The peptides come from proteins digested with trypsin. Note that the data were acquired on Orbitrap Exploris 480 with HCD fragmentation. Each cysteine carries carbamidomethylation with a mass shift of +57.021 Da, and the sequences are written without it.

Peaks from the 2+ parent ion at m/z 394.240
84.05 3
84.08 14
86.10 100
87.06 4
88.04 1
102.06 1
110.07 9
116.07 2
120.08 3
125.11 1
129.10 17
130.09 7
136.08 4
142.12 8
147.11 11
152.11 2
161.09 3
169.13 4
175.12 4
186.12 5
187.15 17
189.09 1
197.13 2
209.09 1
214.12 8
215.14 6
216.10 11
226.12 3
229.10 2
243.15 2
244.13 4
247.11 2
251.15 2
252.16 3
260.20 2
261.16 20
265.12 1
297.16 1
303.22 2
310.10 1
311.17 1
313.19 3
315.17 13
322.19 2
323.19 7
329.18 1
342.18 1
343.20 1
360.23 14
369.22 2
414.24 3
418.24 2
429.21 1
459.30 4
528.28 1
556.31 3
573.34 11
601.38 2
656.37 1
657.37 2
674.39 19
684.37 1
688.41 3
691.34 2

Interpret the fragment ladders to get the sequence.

For the precursor at m/z 394.240 in charge state 2+, the neutral mass is 786.465 Da.

y series read C-terminus first; origin at water plus a proton (19.018):
y1 147.11: +128.09 = K
y2 261.16: +114.05 = N
y3 360.23: +99.07 = V
y4 459.30: +99.07 = V
y5 573.34: +114.04 = N
y6 674.39: +101.05 = T
Gap from the last y ion to MH+: 113.08 = L/I

Start at 1.007 (a proton) and follow the b series from the N-terminus:
b2 215.14: +214.13 = possibly L/I + T
b3 329.18: +114.04 = N

The peptide comes out as ITNVVNK, calculated mass 786.460 Da. The mass differences alone cannot distinguish L from I.

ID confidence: near certain
Assignments: Imm-K-NH3 = 84.08, Imm-L/I = 86.10, Imm-N = 87.06, y(1)-H2O = 129.10, y(1)-NH3 = 130.09, y(1) = 147.11, internal NV-CO = 186.12, a(2) = 187.15, b(2)-H2O = 197.13, internal NV = 214.12, b(2) = 215.14, internal TN = 216.10, y(2)-H2O = 243.15, y(2)-NH3 = 244.13, y(2) = 261.16, internal TNV-H2O = 297.16, b(3)-H2O = 311.17, internal NVV = 313.19, internal TNV = 315.17, b(3) = 329.18, y(3)-NH3 = 343.20, y(3) = 360.23, internal TNVV = 414.24, y(4) = 459.30, y(5)-NH3 = 556.31, y(5) = 573.34, y(6)-H2O = 656.37, y(6) = 674.39